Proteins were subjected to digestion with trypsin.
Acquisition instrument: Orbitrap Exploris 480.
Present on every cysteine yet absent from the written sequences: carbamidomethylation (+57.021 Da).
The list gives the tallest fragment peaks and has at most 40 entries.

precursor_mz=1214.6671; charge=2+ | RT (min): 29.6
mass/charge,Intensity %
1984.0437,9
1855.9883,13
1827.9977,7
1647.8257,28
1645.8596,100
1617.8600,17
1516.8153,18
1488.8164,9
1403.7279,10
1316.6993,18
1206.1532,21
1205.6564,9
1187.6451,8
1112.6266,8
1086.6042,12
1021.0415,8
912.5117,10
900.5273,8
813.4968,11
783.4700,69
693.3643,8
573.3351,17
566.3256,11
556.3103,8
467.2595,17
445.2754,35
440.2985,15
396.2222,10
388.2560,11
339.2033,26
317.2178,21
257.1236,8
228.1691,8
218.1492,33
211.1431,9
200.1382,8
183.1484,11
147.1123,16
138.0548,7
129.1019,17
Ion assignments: {"147.1123": "y1 +K", "218.1492": "y2 +A", "317.2178": "y3 +V", "388.2560": "y4 +A", "445.2754": "y5 +G", "573.3351": "y6 +Q", "783.4700": "y8 +PL", "912.5117": "y9 +E", "1112.6266": "y11 +SL", "440.2985": "b4", "813.4968": "b7 +PYL", "900.5273": "b8 +S", "1086.6042": "b9 +W", "1187.6451": "b10 +T", "1316.6993": "b11 +E", "1403.7279": "b12 +S", "1516.8153": "b13 +L", "1645.8596": "b14 +E", "1855.9883": "b16 +PL", "1984.0437": "b17 +Q", "1021.0415": "b18²⁺ +G", "129.1019": "y1-H2O", "200.1382": "y2-H2O", "556.3103": "y6-NH3", "693.3643": "b12-H2O²⁺", "1488.8164": "a13", "1617.8600": "a14", "1827.9977": "a16", "1205.6564": "precursor-H2O²⁺", "1206.1532": "precursor-NH3²⁺", "183.1484": "int PL-CO", "211.1431": "int PL", "257.1236": "int QGA", "339.2033": "int PLQ", "396.2222": "int PLQG", "467.2595": "int PLQGA", "566.3256": "int PLQGAV"}
Proposed peptide: GILRPYLSWTESLEPLQGAVAK
Chance of being right: 0.99
Modifications: none | Elemental formula: C112H178N28O32 | Precursor error: +1.4 ppm | Explained intensity: 94%